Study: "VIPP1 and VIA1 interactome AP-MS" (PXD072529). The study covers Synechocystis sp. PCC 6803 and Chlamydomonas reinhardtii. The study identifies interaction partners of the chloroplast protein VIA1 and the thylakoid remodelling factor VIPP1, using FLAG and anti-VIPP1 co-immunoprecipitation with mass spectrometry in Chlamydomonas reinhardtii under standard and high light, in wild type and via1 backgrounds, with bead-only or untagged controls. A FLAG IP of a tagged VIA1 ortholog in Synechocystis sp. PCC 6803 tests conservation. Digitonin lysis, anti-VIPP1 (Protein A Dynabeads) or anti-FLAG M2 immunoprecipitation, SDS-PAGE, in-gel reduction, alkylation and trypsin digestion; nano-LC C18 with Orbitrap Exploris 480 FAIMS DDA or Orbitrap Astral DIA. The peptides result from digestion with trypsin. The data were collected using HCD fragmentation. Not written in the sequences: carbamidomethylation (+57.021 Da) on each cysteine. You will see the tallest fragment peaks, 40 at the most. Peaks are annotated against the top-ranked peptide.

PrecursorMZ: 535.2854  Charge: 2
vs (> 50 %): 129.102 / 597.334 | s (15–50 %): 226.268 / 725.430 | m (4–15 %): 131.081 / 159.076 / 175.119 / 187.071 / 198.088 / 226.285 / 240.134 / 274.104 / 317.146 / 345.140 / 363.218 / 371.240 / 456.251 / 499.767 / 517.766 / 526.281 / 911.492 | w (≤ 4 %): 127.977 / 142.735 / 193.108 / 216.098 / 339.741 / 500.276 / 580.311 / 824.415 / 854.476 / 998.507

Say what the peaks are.
131.081 = a2+ | 159.076 = b2+ | 175.119 = y1+ | 187.071 = internal GE | 198.088 = b3-H2O+ | 216.098 = b3+ | 274.104 = internal SGE | 317.146 = a4+ | 345.140 = b4+ | 363.218 = y6++ | 371.240 = y3+ | 456.251 = y8++ | 499.767 = y9++ | 526.281 = precursor-H2O++ | 580.311 = y5-NH3+ | 597.334 = y5+ | 725.430 = y6+ | 854.476 = y7+ | 911.492 = y8+

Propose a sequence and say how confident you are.
ASGEKPEPVR
Confidence: 99%
Alternatives: none in contention

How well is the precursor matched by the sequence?
Compared with the calculated m/z (535.2855), the error amounts to -0.1 ppm.

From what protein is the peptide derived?
Uncharacterized protein (CHLRE_08g360900v5, A8J493, Chlamydomonas reinhardtii), residues 68 to 77.

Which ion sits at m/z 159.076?
At m/z 159.076 the ion is b2+, which denotes the first 2 residues (AS), charge 1+.

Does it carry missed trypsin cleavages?
No missed sites.